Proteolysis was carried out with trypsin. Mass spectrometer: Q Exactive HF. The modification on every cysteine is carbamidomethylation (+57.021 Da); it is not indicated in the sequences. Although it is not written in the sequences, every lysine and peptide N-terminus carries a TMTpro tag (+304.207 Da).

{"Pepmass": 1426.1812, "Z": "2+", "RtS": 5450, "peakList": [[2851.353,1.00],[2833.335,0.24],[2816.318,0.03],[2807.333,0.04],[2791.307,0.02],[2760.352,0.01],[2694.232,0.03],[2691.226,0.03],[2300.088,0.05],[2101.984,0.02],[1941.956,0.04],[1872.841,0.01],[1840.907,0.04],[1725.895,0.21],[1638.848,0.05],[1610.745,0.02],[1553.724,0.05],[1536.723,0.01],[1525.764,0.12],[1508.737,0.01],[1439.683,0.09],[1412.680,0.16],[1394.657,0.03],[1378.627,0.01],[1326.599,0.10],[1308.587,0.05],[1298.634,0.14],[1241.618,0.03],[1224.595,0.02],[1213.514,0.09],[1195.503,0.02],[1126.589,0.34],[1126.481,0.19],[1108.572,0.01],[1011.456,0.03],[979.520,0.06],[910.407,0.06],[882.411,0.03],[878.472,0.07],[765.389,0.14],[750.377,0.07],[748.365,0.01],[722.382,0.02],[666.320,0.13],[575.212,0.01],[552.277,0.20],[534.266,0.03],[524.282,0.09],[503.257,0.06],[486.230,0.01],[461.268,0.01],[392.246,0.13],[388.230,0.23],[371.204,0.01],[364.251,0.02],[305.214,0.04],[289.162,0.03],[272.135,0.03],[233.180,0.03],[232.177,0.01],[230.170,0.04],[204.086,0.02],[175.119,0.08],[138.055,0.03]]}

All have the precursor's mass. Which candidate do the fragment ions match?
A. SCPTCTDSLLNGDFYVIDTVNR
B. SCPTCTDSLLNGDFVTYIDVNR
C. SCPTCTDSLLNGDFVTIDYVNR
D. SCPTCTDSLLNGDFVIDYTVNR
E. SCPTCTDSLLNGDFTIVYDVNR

(E)

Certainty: 99%
Fragment assignments:
mz,ion
175.119,y1
272.135,y2-NH3
289.162,y2
305.214,cleaved tag
364.251,a1
371.204,y3-NH3
388.230,y3
392.246,b1
486.230,y4-NH3
503.257,y4
524.282,a2
534.266,b2-H2O
552.277,b2
575.212,int. PTCTD
666.320,y5
722.382,a4
748.365,y6-NH3
750.377,b4
765.389,y6
878.472,y7
882.411,a5
910.407,b5
979.520,y8
1011.456,b6
1108.572,y9-H2O
1126.481,b7
1126.589,y9
1195.503,b8-H2O
1213.514,b8
1224.595,y10-NH3
1241.618,y10
1298.634,y11
1308.587,b9-H2O
1326.599,b9
1394.657,y12-H2O
1412.680,y12
1439.683,b10
1508.737,y13-NH3
1525.764,y13
1553.724,b11
1610.745,b12
1638.848,y14
1725.895,y15
1840.907,y16
1872.841,b14
1941.956,y17
2101.984,y18
2300.088,y20
2851.353,precursor